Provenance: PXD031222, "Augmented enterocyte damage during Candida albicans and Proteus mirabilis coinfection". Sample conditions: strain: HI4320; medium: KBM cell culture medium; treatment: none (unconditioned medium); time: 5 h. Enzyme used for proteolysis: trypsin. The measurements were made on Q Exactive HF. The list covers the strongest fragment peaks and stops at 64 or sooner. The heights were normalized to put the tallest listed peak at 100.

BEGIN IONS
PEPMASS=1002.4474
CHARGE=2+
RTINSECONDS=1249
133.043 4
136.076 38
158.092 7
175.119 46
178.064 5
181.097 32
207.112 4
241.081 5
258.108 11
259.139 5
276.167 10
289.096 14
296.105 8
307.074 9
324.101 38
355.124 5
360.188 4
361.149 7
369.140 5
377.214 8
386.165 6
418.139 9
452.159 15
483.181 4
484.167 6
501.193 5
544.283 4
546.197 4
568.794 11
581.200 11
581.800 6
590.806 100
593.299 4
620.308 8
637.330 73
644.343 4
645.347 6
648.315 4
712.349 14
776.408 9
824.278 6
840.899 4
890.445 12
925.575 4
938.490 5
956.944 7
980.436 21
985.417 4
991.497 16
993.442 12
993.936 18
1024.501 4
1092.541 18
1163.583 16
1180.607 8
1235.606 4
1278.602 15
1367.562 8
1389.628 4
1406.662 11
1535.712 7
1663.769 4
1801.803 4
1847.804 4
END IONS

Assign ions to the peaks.
133.043 [imm. C(cam)], 136.076 [imm. Y], 158.092 [y1-NH3], 175.119 [y1], 258.108 [int. QE], 259.139 [y2-NH3], 276.167 [y2], 289.096 [int. C(cam)Q], 296.105 [a2], 324.101 [b2], 360.188 [y3-NH3], 377.214 [y3], 386.165 [int. QEQ], 418.139 [int. C(cam)QE], 452.159 [b3], 501.193 [int. QEQD], 546.197 [int. C(cam)QEQ], 581.200 [b4], 581.800 [y10-H2O^2+], 590.806 [y10^2+], 620.308 [y5-NH3], 637.330 [y5], 648.315 [y11^2+], 712.349 [y12^2+], 776.408 [y6-NH3], 840.899 [y14^2+], 890.445 [y7-NH3], 991.497 [y8-NH3], 993.442 [precursor-H2O^2+], 993.936 [precursor-NH3^2+], 1092.541 [y9-NH3], 1163.583 [y10-NH3], 1180.607 [y10], 1278.602 [y11-NH3], 1367.562 [b11], 1406.662 [y12-NH3], 1535.712 [y13-NH3], 1663.769 [y14-NH3]

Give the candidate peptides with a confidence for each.
#1 YC(cam)QEQDATTNRPYTTR (0.99)

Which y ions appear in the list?
y1, y2, y3, y5, y10, y11, y12 and y14.